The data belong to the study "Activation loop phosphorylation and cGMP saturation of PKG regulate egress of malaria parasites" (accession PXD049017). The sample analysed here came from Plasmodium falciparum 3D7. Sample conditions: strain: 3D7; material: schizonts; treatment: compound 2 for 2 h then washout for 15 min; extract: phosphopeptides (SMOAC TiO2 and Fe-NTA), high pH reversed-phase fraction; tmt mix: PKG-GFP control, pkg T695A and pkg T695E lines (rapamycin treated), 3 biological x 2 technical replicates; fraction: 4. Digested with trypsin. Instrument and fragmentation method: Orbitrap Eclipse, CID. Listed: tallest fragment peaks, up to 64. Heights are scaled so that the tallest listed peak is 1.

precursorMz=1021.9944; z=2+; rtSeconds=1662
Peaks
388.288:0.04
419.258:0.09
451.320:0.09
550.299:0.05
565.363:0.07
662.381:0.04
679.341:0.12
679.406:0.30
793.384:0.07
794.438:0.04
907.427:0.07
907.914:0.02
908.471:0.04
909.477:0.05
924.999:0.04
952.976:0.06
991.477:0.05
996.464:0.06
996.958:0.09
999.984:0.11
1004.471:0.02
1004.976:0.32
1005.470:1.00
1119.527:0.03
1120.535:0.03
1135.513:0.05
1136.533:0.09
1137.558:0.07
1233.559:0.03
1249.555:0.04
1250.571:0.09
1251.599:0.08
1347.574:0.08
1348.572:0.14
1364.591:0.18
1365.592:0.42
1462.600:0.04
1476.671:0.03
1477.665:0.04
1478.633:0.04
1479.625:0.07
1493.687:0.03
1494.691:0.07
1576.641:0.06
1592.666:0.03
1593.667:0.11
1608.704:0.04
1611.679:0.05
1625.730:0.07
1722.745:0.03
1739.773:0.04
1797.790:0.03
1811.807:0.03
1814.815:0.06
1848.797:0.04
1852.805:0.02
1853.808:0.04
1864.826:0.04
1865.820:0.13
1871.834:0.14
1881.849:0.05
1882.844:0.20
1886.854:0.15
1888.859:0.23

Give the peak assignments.
451.32 → y1 +K[+304.2071]
565.36 → y2 +N
679.41 → y3 +N
794.44 → y4 +D
908.47 → y5 +N
1493.69 → y10
419.26 → b1 +[+304.2071]-N
550.30 → b2 +M
679.34 → b3 +E
793.38 → b4 +N
907.43 → b5 +N
1135.51 → b7 +NN
1249.56 → b8 +N
1364.59 → b9 +D
1478.63 → b10 +N
1592.67 → b11 +N
662.38 → y3-NH3
1119.53 → y7-NH3
1476.67 → y10-NH3
1120.54 → y7-NH3 13C
1477.67 → y10-NH3 13C

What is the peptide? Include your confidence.
[+304.2071]-NMENNNNNDNNK[+304.2071]
Match confidence: confident, 99%

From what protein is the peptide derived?
26S protease regulatory subunit 8, putative (PF3D7_1248900, Q8I4U5), residues 25 to 36.

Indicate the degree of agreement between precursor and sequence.
Taking 1021.9939 as the calculated m/z, the error equals +0.5 ppm.